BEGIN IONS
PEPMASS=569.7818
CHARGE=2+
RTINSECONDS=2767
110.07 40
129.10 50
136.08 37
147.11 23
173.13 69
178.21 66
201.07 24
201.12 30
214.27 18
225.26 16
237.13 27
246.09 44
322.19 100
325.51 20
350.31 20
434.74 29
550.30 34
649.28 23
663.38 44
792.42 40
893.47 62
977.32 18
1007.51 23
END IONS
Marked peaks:
| m/z | ion |
|---|---|
| 322.19 | y2 |
| 893.47 | y7 |
| 663.38 | y5 |
| 246.09 | b2 |
| 792.42 | y6 |
| 550.30 | y4 |
| 1007.51 | y8 |
Putative peptide: MNTELLDFR
Match probability: 99%
Modified residues: none; Chemical formula: C49H79N13O16S; Mass error: +0.2 ppm; Explained intensity: 40%; Taxon: Mycolicibacterium smegmatis; Neutral mass: 1137.549 Da; Residues whose order the peaks leave open: L6-D7, F8-R9

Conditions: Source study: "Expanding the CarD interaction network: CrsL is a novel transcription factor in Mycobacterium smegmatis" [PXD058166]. The sample is from Mycolicibacterium smegmatis. Experimental condition: material: cells; genotype: CarD-FLAG; treatment: anhydrotetracycline induction; dose: 1 ng/mL anhydrotetracycline; time: stationary phase (24 h); medium: Middlebrook 7H9 with 0.2% glycerol and 0.05% Tween 80; extract: anti-FLAG immunoprecipitation eluate. The enzyme used for digestion was trypsin. Instrument used: Orbitrap Fusion Lumos. Fragmentation used: HCD.